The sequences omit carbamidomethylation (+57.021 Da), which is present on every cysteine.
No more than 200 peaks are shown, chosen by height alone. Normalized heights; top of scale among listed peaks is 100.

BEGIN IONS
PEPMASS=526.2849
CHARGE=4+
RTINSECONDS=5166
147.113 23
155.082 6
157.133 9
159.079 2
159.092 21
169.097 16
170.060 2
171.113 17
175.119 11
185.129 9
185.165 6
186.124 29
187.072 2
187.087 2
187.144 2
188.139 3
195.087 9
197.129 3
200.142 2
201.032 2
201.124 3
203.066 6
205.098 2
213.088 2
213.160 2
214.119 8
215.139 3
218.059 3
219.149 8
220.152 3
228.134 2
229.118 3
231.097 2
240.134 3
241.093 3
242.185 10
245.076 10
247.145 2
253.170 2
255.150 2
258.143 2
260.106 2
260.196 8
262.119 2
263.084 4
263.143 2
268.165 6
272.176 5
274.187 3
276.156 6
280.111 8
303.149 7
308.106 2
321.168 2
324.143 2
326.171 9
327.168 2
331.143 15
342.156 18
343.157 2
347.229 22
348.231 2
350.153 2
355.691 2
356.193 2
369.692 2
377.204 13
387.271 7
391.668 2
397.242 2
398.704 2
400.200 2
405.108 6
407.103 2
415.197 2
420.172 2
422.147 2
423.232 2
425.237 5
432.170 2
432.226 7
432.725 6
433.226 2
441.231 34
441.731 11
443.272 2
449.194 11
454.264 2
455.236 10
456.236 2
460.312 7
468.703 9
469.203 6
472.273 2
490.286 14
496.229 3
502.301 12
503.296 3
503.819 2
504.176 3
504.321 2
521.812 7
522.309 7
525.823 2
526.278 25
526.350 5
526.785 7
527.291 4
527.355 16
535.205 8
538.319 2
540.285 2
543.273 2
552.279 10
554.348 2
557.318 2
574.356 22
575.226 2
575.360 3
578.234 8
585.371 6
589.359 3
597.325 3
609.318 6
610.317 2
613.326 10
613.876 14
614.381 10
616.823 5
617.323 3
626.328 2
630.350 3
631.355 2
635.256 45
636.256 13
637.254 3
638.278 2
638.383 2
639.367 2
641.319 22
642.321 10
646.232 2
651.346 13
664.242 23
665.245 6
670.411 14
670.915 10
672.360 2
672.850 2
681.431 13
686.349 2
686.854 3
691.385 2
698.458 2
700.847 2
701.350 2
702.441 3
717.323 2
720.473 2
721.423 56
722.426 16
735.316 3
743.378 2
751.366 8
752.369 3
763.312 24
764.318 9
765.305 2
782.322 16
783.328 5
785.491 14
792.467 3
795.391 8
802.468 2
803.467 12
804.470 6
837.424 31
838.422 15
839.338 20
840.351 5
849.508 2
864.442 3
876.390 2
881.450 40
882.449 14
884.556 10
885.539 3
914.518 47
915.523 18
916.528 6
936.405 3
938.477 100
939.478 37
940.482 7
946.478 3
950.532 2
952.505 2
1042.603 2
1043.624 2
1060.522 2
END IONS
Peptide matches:
- KMCDEVIALKPDLVITEK (prob. 99%)
Elemental formula: C92H160N22O29S2 | Theoretical neutral mass: 2101.1163 Da | Explained intensity: 18% | Cleavages seen: 13 of 17 | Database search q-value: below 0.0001 | Observed mass: 2101.110 Da
Ions assigned: y1+ at 147.11 | y2-H2O+ at 258.14 | y2+ at 276.16 | y3+ at 377.20 | b3+ at 420.17 | y4-H2O+ at 472.27 | y4+ at 490.29 | y9++ at 521.81 | y9++ isotope at 522.31 | b4+ at 535.21 | y5+ at 589.36 | y11++ at 613.88 | y11++ isotope at 614.38 | b5-H2O+ at 646.23 | b5+ at 664.24 | b5+ isotope at 665.25 | y12++ at 670.41 | y12++ isotope at 670.92 | b12++ at 700.85 | b12++ isotope at 701.35 | y6+ at 702.44 | a6+ at 735.32 | b6+ at 763.31 | b6+ isotope at 764.32 | b7+ at 876.39 | y8+ at 914.52 | y8+ isotope at 915.52 | y8+ 2nd isotope at 916.53 | y9+ at 1042.60 | b9+ at 1060.52
Probably mixed in: GHFLWPGFGENCR (3+), giving y1+ at 175.12 | b2+ at 195.09 | b3+ at 342.16 | y3+ at 449.19 | y4+ at 578.23 | y5+ at 635.26 | b5+ at 641.32 | y6+ at 782.32 | b7+ at 795.39 | y8+ at 936.41

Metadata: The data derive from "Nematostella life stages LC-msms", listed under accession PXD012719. The specimen is from Nematostella vectensis. Protease: trypsin. These are HCD spectra acquired on Q Exactive.